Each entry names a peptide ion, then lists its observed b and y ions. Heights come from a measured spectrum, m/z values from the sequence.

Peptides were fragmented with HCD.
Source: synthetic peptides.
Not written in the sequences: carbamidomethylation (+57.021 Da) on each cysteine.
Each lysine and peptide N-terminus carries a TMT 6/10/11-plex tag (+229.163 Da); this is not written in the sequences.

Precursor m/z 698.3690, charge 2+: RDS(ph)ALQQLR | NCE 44
175.119 100 y1
288.203 16 y2
386.271 28 b1
416.262 10 y3
426.713 2 b5++
490.742 3 b6++
501.298 23 b2
544.320 12 y4
657.404 10 y5
728.441 20 y6

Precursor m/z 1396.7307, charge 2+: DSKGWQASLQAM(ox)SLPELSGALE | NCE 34
261.145 11 y2
345.197 34 b1
589.319 13 y6
789.487 16 b3
815.415 95 y8
815.951 95 b11++
846.509 16 b4
889.469 55 b12++
932.985 100 b13++
989.527 72 b14++
1032.588 16 b5
1102.575 26 b16++
1159.117 11 b17++
1160.646 29 b6
1202.633 12 b18++
1231.144 9 b19++
1231.684 34 b7
1318.716 23 b8
1431.800 23 b9
1559.858 25 b10
1630.895 16 b11
1978.047 12 b14

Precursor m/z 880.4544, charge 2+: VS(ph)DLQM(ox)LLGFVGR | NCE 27
175.119 22 y1
232.140 43 y2
329.239 39 b1
331.209 22 y3
496.237 34 b2
535.299 49 y5
611.264 100 b3
648.383 17 y6
724.348 19 b4
761.467 13 y7
852.407 31 b5
908.502 14 y8
1036.561 15 y9
1149.645 37 y10
1225.610 11 b8
1264.672 21 y11

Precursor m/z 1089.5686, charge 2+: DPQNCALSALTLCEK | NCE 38
345.197 100 b1
376.276 38 y1
442.250 5 b2
505.318 14 y2
570.308 14 b3
665.349 33 y3
684.351 16 b4
778.433 16 y4
844.382 18 b5
879.481 21 y5
915.419 18 b6
992.565 13 y6
1028.503 14 b7
1063.602 13 y7
1115.535 11 b8
1150.634 17 y8
1186.572 7 b9
1263.718 8 y9
1299.656 4 b10
1334.755 3 y10
1400.704 2 b11
1494.786 3 y11
1833.940 3 y14

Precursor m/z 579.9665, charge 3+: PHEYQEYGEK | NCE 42
232.645 50 b2++
297.166 94 b3++
327.223 3 b1
376.276 81 y1
378.698 34 b4++
442.727 28 b5++
464.282 84 b2
505.318 26 y2
507.248 6 b6++
562.340 100 y3
593.324 97 b3
725.403 38 y4
756.388 32 b4
854.446 13 y5
884.446 10 b5
982.504 2 y6
1013.489 5 b6

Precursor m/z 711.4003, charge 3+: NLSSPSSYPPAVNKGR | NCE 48
175.119 15 y1
232.140 7 y2
344.213 100 b1
401.758 2 y5++
437.277 2 y6++
457.297 51 b2
485.803 18 y7++
534.330 14 y8++
544.329 61 b3
589.398 3 y3
631.361 68 b4
703.441 4 y4
728.414 1 b5
802.510 4 y5
815.446 14 b6
873.547 5 y6
902.478 10 b7
970.600 23 y7
1067.652 18 y8
1501.832 2 y12

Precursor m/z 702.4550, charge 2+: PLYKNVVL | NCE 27
231.170 2 y2
440.307 7 b2
480.818 6 b4++
537.839 8 b5++
587.373 59 b6++
603.370 2 b3
636.908 100 b7++
801.540 6 y5
964.603 4 y6
1077.687 2 y7